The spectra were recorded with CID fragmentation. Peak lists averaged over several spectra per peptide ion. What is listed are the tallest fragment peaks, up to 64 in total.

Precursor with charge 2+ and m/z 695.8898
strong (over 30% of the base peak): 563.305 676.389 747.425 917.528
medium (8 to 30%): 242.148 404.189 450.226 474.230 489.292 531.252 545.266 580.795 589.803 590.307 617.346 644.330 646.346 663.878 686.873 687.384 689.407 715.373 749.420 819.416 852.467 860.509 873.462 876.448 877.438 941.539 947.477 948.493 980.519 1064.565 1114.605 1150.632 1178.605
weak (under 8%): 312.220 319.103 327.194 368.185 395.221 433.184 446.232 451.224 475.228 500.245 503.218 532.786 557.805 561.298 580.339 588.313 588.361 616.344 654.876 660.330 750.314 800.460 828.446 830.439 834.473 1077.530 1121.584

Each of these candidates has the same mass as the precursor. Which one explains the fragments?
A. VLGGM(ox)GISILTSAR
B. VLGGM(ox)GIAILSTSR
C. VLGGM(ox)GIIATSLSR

B, peptide VLGGM(ox)GIAILSTSR. The b and y ion matches total 14 for A, 20 for B and 16 for C.

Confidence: 99%
Peak annotations:
mz,ion
242.148,int(GIA)
319.103,int(GGM(ox)G)
327.194,b4
446.232,a5
450.226,y4
451.224,y4 isotope
474.230,b5
475.228,b5 isotope
531.252,b6
532.786,y10++
557.805,y12-CH4SO++
561.298,y11++
563.305,y5
580.339,b7-CH4SO
580.795,y12-H2O++
589.803,y12++
590.307,y12++ isotope
616.344,a7
644.330,b7
646.346,y13++
663.878,p-CH4SO++
676.389,y6
686.873,p-H2O++
687.384,a8
715.373,b8
747.425,y7
800.460,a9
828.446,b9
860.509,y8
917.528,y9
941.539,b10
1064.565,y10
1114.605,y12-CH4SO
1121.584,y11
1178.605,y12